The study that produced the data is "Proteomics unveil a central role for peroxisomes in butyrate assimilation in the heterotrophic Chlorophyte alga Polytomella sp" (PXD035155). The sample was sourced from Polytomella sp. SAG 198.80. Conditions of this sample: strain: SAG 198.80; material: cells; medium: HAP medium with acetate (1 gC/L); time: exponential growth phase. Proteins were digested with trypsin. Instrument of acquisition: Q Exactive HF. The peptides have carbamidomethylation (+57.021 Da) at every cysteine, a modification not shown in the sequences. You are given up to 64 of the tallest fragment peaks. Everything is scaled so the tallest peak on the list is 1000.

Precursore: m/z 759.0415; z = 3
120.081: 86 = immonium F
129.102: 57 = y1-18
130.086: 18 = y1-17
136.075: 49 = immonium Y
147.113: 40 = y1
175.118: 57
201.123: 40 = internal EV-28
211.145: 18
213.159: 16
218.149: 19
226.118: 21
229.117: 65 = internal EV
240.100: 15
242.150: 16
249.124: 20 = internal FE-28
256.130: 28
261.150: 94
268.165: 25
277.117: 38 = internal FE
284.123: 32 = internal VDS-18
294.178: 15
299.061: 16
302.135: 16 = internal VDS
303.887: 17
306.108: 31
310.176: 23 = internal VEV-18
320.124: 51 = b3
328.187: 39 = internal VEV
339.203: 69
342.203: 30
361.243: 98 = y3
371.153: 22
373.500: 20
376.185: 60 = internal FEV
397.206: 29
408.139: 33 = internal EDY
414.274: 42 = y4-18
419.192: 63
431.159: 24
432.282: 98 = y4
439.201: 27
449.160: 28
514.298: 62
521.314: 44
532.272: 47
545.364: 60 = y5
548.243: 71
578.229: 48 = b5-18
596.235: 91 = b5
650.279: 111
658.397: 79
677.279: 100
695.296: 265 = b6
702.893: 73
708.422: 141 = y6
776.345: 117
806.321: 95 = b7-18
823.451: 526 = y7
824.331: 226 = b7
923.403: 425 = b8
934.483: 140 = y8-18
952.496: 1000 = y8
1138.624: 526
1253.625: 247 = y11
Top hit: FGDFEVEVVDSVEDYLATLK
How sure: 99%
Modifications: none
Monoisotopic mass: 2274.0944 Da
Bond coverage: 13 of 19
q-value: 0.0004
Measured neutral mass: 2274.103 Da
Order taken from the database: F1-D3, F4-E5, D10-V12, T18-L19